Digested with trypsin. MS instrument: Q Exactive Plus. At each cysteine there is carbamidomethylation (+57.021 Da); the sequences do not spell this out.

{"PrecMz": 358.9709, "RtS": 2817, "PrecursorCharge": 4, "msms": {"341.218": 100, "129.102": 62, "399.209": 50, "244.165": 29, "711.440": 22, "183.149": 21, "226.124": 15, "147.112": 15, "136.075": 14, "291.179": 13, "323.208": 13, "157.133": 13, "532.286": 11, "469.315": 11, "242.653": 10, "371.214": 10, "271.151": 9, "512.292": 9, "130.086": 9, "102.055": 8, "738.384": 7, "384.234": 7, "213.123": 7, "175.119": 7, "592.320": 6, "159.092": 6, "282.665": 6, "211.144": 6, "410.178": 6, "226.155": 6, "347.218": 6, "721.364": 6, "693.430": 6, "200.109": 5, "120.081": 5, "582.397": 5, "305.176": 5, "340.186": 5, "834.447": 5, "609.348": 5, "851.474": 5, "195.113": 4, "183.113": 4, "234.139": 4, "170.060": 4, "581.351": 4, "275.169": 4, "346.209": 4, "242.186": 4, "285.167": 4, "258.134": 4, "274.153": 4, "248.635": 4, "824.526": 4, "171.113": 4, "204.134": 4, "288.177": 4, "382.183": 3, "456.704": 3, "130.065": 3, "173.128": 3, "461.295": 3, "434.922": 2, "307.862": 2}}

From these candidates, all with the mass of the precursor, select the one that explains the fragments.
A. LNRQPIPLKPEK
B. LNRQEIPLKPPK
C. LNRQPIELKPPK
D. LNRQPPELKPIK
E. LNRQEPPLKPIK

Select C (LNRQPIELKPPK). Totals of matched b and y ions: 9 for A, 11 for B, 15 for C, 8 for D and 6 for E.

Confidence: 99%
What each peak is:
341.218	y3
129.102	y1-H2O
399.209	int. NRQ
244.165	y2
711.440	y6
147.112	y1
323.208	y3-H2O
469.315	y4
512.292	b4
130.086	y1-NH3
102.055	imm E
384.234	b3
592.320	b5-NH3
226.155	y2-H2O
347.218	y6-H2O^2
693.430	y6-H2O
582.397	y5
305.176	b5^2
340.186	int. PIE
834.447	b7-NH3
609.348	b5
851.474	b7
581.351	a5
824.526	y7
171.113	y3^2
461.295	y8^2
307.862	y8^3